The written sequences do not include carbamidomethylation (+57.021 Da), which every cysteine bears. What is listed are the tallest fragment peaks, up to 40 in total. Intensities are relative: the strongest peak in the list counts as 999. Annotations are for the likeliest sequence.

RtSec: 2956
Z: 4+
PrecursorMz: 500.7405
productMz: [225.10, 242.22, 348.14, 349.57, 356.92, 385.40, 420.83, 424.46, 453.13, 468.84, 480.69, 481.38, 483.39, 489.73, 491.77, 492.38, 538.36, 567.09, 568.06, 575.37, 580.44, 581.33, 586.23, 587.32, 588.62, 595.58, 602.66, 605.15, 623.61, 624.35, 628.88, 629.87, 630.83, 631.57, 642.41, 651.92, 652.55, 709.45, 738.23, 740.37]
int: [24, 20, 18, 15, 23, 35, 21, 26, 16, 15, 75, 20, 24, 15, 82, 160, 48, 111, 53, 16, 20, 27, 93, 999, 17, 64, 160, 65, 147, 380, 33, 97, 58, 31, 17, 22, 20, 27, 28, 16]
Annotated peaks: none
Likeliest peptide: not identified
Observed mass: 1998.933 Da

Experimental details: The sample was sourced from Homo sapiens. Cleavage enzyme: trypsin. The measurements used LTQ Orbitrap as the mass spectrometer and CID for fragmentation. Low-resolution MS/MS; allow 0.5 m/z on fragment masses.